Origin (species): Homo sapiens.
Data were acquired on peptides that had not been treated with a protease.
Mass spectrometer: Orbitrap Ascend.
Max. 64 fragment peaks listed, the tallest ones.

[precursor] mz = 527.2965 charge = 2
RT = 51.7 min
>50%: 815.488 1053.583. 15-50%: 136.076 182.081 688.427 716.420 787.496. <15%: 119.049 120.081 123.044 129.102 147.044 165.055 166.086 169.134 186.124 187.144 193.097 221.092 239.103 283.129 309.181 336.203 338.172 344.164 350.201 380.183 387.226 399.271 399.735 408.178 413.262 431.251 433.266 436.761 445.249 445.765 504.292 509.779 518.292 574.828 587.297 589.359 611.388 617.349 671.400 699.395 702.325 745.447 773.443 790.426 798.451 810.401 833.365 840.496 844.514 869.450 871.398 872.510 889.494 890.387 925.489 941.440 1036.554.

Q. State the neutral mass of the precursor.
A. From (m/z − 1.00728) × 2 we get 1052.578 Da.

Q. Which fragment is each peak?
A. 120.081 imm(F); 136.076 imm(Y); 182.081 y1; 221.092 y2-H2O; 239.103 y2; 309.181 b5(2+); 338.172 y3; 350.201 b6-NH3(2+); 399.735 b7-NH3(2+); 413.262 b3; 436.761 b8(2+); 518.292 precursor-H2O(2+); 589.359 a5; 617.349 b5; 688.427 a6; 699.395 b6-NH3; 716.420 b6; 787.496 a7; 815.488 b7; 844.514 a8; 872.510 b8; 925.489 y8; 1053.583 precursor

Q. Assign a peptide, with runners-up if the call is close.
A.
- KQRGFVVGY (prob. 99%)

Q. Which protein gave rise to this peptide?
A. Glucose 1,6-bisphosphate synthase (PGM2L1, Q6PCE3), residues 107 to 115.

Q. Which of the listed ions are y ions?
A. y1, y2, y3 and y8.